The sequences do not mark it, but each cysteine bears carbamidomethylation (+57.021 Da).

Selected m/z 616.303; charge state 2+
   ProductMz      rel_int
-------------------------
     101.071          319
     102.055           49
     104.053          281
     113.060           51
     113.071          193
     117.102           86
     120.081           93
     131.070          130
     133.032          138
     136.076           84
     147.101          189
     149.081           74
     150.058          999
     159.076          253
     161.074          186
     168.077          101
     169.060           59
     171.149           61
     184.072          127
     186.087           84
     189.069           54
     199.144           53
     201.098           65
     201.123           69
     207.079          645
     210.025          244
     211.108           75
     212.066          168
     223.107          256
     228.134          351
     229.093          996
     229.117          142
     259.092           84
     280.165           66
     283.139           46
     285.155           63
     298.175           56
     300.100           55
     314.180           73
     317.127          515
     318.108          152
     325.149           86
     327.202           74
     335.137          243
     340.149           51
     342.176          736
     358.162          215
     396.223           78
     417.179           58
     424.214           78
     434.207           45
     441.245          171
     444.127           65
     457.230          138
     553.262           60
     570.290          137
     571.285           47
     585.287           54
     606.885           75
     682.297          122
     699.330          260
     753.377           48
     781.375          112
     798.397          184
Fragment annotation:
mz,ion
150.058,y1+ +M
207.079,y2+ +G
335.137,y3+ +Q
434.207,y4+ +V
229.093,b2+ +NN
342.176,b3+ +I
441.245,b4+ +V
570.290,b5+ +E
699.330,b6+ +E
798.397,b7+ +V
189.069,y2-H2O+
317.127,y3-H2O+
318.108,y3-NH3+
417.179,y4-NH3+
212.066,b2-NH3+
325.149,b3-NH3+
424.214,b4-NH3+
553.262,b5-NH3+
682.297,b6-NH3+
781.375,b7-NH3+
201.098,a2+
314.180,a3+
171.149,internal-VV-CO
186.087,internal-QG
199.144,internal-VV
201.123,internal-VE-CO
211.108,internal-VE-H2O
228.134,internal-NI
229.117,internal-VE
259.092,internal-EE
285.155,internal-VQG
327.202,internal-NIV
340.149,internal-VEE-H2O
358.162,internal-VEE
457.230,internal-VEEV
101.071,imm. Q
102.055,imm. E
104.053,imm. M
What it could be:
1) NNIVEEVVQGM, secure, 99%
Intensity explained: 74%
Cleavages seen: 9 of 10
Residues whose order the peaks leave open: none

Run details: Proteolysis: trypsin. How were the spectra acquired? On Q Exactive HF, using HCD.